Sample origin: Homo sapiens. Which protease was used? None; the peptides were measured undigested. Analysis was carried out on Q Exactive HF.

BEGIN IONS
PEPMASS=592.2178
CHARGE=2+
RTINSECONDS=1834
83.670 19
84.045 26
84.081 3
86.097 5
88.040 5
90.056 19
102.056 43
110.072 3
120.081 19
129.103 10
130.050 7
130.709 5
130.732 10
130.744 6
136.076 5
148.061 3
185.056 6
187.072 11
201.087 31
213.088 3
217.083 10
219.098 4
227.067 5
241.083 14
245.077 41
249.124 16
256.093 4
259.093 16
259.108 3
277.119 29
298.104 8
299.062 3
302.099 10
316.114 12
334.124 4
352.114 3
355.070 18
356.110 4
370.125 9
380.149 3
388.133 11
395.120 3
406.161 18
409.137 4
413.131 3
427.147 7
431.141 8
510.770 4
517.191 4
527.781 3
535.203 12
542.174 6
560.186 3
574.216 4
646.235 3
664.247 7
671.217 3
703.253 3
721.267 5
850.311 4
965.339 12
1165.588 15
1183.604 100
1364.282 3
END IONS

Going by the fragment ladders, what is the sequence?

The 2+ precursor ion, m/z 592.2178, has neutral mass 1182.421 Da.

The y ions, taken from the C-terminus, build up from water plus a proton (19.018):
y1 90.056: +71.038 = A
y2 219.098: +129.042 = E
y3 334.124: +115.026 = D
Delta mass, final y ion to intact peptide (MH+): 849.30 = a gap, left open

The b-ion series, read from the N-terminus, with a start of 1.007 (one proton):
b2 277.119: +276.112 = a gap that may be E + F (this step gives no order)
b3 406.161: +129.042 = E
b4 535.203: +129.042 = E
b5 664.247: +129.044 = E
b6 721.267: +57.020 = G
b7 850.311: +129.044 = E
b8 965.339: +115.028 = D
Gap from the last b ion to MH+ - H2O: 200.08 = a gap that may be A + E (this step gives no order)

Sequence with mass gaps: {276.112}EEEGEDEA.

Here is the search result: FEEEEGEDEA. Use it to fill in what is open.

FE weighs 276.111, for the gap of 276.112.
The whole peptide comes to 1182.420 Da, against 1182.421 measured.

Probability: 0.99
Annotation:
84.045	imm(E-18)
88.040	imm(D)
90.056	y1
102.056	imm(E)
120.081	imm(F)
201.087	y2-18
219.098	y2
249.124	a2
259.108	b2-18
277.119	b2
302.099	GED internal
316.114	y3-18
334.124	y3
370.125	EEE-18 internal
388.133	EEE internal
406.161	b3
431.141	EGED internal
517.191	b4-18
535.203	b4
646.235	b5-18
664.247	b5
703.253	b6-18
721.267	b6
850.311	b7
965.339	b8